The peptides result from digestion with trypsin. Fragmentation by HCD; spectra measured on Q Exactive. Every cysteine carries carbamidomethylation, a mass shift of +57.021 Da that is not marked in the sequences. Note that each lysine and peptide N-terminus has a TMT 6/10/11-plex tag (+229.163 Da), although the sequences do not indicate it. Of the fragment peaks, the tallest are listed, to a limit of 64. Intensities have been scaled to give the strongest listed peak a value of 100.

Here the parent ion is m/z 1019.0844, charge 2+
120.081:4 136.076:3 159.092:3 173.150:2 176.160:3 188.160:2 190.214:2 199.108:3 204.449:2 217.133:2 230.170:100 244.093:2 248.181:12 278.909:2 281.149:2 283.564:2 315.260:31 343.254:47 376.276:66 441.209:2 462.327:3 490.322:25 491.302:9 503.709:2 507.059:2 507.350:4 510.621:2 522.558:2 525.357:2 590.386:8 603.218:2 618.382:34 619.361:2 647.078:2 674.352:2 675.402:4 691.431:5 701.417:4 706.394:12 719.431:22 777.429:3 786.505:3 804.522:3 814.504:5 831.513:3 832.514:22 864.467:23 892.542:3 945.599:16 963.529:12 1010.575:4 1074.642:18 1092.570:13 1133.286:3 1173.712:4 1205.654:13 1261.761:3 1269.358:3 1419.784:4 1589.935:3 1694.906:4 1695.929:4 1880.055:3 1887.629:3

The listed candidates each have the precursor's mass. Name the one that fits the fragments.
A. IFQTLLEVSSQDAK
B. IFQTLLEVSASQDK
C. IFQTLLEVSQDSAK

B (IFQTLLEVSASQDK).

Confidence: 99%
Identified fragments: F immonium 120.081; tag ion 230.170; int. QD 244.093; a1 315.260; b1 343.254; y1 376.276; a2 462.327; b2 490.322; y2 491.302; a3 590.386; b3 618.382; y3 619.361; a4 691.431; b4-18 701.417; y4 706.394; b4 719.431; y5 777.429; a5 804.522; b5-18 814.504; b5 832.514; y6 864.467; b6 945.599; y7 963.529; precursor-17^2 1010.575; b7 1074.642; y8 1092.570; b8 1173.712; y9 1205.654; y11 1419.784; y13 1694.906